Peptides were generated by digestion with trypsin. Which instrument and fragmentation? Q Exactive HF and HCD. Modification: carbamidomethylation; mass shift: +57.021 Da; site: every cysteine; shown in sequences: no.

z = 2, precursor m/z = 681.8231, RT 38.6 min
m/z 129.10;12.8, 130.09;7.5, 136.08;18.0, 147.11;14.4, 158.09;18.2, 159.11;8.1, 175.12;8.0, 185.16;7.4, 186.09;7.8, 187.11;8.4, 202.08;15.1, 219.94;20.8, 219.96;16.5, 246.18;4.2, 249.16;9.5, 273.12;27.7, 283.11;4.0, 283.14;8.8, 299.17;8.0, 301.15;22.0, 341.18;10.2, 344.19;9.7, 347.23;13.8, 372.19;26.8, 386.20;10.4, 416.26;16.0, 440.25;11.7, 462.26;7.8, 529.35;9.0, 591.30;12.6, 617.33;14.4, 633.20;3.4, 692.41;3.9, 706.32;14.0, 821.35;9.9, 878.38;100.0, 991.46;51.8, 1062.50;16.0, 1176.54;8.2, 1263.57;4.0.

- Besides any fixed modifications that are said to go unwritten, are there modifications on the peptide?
  The answer is no.

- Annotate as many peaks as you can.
  147.11 = y_1, 246.18 = y_2, 347.23 = y_3, 462.26 = y_4, 591.30 = y_5, 706.32 = y_6, 821.35 = y_7, 878.38 = y_8, 991.46 = y_9, 1062.50 = y_10, 1176.54 = y_11, 1263.57 = y_12, 187.11 = b_2, 301.15 = b_3, 372.19 = b_4, 129.10 = y_1-H2O, 130.09 = y_1-NH3, 283.14 = b_3-H2O, 159.11 = a_2, 344.19 = a_4, 158.09 = internal-NA-CO, 186.09 = internal-NA, 202.08 = internal-SN, 273.12 = internal-SNA, 299.17 = internal-NAL, 386.20 = internal-SNAL

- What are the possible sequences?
  VSNALGDDEDTVK [0.99]